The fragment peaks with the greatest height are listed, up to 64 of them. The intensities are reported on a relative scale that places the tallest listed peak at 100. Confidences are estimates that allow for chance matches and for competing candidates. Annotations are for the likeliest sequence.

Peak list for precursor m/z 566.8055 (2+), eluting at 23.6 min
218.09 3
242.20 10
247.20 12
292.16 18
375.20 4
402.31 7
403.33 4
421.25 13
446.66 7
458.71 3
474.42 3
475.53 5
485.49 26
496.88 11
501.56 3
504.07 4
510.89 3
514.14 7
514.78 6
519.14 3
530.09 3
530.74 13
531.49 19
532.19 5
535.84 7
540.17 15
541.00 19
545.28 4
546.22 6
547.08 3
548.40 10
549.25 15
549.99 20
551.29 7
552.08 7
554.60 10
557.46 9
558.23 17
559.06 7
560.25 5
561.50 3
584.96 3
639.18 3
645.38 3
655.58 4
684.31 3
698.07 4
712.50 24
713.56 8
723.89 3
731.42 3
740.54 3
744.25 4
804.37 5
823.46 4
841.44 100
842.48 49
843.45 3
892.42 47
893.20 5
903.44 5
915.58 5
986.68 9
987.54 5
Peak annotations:
218.09 → y2
292.16 → b2
402.31 → y4
421.25 → b3
485.49 → y8^2
548.40 → y5-NH3
551.29 → b4-NH3
712.50 → y6
713.56 → y6 M+1
731.42 → b5
823.46 → y7-H2O
841.44 → y7
842.48 → y7 M+1
915.58 → b7
986.68 → b8
987.54 → b8 M+1
Call: YKEFYALAK
Certainty: 99%
PTMs: none
Matched intensity: 44%
Cleavages seen: 6 of 8
Order taken from the database: F4-Y5, A6-L7

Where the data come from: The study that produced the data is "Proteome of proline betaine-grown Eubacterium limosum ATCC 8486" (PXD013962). Species: Eubacterium limosum. Conditions of this sample: strain: ATCC 8486; material: cells; medium: defined medium with 50 mM proline betaine; treatment: growth substrate proline betaine. Protein cleavage by trypsin. The instrument used was Orbitrap Fusion. Fragment tolerance: 0.5 m/z.